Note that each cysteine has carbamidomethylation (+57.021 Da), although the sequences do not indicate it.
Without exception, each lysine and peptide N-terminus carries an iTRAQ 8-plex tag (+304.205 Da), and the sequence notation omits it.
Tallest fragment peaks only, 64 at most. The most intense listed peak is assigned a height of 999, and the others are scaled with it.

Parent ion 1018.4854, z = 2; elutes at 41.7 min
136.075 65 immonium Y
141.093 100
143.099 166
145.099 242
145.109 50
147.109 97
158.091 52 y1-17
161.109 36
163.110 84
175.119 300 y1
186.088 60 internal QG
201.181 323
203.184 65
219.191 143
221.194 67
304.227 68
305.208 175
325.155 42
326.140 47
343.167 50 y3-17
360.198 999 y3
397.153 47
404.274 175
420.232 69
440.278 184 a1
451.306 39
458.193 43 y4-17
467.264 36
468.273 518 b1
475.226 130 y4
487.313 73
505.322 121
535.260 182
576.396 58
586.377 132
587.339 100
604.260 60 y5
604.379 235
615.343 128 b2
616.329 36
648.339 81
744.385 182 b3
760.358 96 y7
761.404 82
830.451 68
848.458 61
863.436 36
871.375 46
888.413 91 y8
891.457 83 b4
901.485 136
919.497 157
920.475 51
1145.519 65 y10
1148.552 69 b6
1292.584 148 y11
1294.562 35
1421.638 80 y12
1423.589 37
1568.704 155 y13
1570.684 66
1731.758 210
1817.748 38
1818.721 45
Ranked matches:
- YFEFQEQGVEDGQR (secure, 99%)
Calculated mass: 2034.9590 Da | Error: -1.3 ppm | Intensity explained: 46% | Backbone bonds with an ion: 10 of 13 | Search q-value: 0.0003 | Protein match: Arp2/3 complex 34 kDa subunit (C7M84_015040, A0A423SRV7) | Residues: 129-142

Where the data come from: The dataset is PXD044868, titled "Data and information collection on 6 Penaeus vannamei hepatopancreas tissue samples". This sample is of Penaeus vannamei origin. Sample details: material: hepatopancreas; treatment: white spot syndrome virus infection; time: 12 h post infection. Digestion: trypsin. Instrument used: Q Exactive HF.